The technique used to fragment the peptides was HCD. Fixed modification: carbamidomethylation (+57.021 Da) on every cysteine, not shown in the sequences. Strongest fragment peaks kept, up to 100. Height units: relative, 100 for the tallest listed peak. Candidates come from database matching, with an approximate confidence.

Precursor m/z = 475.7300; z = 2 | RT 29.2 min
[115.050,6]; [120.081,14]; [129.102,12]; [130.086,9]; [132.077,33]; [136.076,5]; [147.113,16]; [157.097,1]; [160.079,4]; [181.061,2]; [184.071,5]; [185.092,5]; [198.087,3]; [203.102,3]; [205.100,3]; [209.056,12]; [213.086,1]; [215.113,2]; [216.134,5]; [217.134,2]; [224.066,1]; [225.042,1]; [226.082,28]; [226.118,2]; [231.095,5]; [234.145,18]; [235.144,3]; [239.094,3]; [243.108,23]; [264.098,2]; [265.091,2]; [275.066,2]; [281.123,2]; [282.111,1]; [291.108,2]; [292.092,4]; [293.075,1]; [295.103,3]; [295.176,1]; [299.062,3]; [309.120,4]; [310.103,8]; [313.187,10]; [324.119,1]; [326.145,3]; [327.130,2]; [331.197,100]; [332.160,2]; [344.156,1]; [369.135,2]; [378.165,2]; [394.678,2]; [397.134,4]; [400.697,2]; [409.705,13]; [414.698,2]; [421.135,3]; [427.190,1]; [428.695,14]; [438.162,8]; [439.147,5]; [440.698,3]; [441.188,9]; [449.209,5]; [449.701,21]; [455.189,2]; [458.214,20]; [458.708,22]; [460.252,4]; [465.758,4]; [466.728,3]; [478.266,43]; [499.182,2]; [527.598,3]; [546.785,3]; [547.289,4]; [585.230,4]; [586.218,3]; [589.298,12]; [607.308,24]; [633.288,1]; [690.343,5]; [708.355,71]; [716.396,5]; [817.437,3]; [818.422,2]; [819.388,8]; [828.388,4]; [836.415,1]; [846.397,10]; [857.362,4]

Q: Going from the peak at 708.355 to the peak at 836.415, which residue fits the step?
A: The spacing comes out at 128.060. That corresponds to glutamine (Q), residue mass 128.059.

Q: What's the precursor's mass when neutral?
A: 949.445 Da. Working: subtract the proton mass 1.00728 from the m/z, then multiply by 2.

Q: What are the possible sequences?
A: NQTEFPSK
Posterior probability: 90%

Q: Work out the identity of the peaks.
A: {"y1": 147.113, "y2": 234.145, "y3": 331.197, "y4": 478.266, "y5": 607.308, "y6": 708.355, "y7": 836.415, "b2": 243.108, "b3": 344.156, "y1-18": 129.102, "y1-17": 130.086, "y2-18": 216.134, "y3-18": 313.187, "y4-18": 460.252, "y5-18": 589.298, "y6-18": 690.343, "y7-17": 819.388, "y7-18^2+": 409.705, "b2-17": 226.082, "b3-18": 326.145, "b3-17": 327.130, "b4-18": 455.189, "a2": 215.113, "prec-18^2+": 466.728, "int PS-28": 157.097, "int PS": 185.092, "int TE-28": 203.102, "int TE-18": 213.086, "int TE": 231.095, "int FPS": 332.160, "int TEF": 378.165, "imm. F": 120.081}

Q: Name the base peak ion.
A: What appears at m/z 331.197 is y3, namely the last 3 residues (PSK), charge 1+.